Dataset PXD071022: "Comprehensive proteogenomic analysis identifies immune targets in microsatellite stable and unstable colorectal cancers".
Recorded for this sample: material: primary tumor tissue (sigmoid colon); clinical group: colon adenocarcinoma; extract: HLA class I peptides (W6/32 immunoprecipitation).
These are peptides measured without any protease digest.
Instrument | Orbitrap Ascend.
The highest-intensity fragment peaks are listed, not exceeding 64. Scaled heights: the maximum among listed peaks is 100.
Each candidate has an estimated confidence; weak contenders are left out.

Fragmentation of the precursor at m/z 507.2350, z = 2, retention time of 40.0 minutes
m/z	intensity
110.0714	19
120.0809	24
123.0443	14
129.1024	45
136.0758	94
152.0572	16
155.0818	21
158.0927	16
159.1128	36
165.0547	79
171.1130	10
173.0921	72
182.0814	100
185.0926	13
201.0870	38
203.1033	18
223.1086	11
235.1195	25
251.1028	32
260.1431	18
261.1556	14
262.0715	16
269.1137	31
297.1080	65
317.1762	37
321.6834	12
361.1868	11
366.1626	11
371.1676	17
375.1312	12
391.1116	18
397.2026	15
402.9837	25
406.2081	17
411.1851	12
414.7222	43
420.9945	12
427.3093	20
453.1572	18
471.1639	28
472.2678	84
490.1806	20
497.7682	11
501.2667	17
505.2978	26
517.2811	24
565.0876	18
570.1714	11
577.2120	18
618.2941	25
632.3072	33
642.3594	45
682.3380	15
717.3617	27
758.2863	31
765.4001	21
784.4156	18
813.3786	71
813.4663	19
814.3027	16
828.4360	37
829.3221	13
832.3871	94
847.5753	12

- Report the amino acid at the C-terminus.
  Tyrosine (Y)

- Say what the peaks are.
  182.0814 is y1 +Y | 297.1080 is y2 +D | 682.3380 is y6 | 813.3786 is y7 +M | 201.0870 is b2 +AE | 618.2941 is b6 | 717.3617 is b7 +V | 832.3871 is b8 +D | 173.0921 is a2 | 136.0758 is immonium Y

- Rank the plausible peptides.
  AEMKSAVDY, probability 0.99

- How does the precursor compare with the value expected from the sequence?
  Expected m/z 507.2341; deviation +1.9 ppm.

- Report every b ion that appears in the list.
  b2, b6, b7 and b8.